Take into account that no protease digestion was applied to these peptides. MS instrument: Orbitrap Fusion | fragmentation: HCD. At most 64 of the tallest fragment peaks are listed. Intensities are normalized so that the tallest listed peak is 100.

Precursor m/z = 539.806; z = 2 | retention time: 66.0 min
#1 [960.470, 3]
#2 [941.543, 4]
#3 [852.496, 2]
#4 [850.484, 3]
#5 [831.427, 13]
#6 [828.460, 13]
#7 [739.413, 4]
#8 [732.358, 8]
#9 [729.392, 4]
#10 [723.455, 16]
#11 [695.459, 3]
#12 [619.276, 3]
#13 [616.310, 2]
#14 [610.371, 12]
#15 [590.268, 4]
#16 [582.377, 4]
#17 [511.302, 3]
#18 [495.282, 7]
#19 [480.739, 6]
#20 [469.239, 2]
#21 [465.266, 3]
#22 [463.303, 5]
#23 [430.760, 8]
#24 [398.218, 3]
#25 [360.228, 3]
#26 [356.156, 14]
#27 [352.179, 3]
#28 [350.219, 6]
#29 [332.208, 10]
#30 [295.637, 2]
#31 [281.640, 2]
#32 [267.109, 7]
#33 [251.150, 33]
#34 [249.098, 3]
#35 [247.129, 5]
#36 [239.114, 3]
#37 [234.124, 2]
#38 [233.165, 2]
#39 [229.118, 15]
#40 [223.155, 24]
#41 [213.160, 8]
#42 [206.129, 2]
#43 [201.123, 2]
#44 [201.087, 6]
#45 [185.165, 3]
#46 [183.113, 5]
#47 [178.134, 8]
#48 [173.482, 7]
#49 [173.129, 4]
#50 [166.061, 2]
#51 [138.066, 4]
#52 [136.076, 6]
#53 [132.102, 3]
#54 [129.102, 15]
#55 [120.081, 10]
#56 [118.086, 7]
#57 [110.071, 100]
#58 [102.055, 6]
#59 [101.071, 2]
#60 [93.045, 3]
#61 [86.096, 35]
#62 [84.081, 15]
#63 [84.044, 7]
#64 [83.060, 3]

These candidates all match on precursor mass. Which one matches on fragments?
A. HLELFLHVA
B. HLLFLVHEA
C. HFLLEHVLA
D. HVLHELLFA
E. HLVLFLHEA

HLVLFLHEA, labeled E.

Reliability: very strong, 99%
Peak labels: {"Imm-E-H2O": 84.044, "Imm-L/I": 86.096, "Imm-E": 102.055, "Imm-H": 110.071, "Imm-F": 120.081, "internal-LV-CO": 185.165, "y2-H2O": 201.087, "internal-LV": 213.160, "a2": 223.155, "internal-HE-CO": 239.114, "internal-HE-H2O": 249.098, "b2": 251.150, "internal-HE": 267.109, "b3-H2O": 332.208, "b3": 350.219, "y3": 356.156, "internal-VLF": 360.228, "internal-FLH": 398.218, "b7++": 430.760, "b4": 463.303, "y4": 469.239, "b8++": 495.282, "internal-LFLH": 511.302, "a5": 582.377, "b5": 610.371, "y5": 616.310, "a6": 695.459, "b6": 723.455, "y6": 729.392, "y7": 828.460, "y8": 941.543}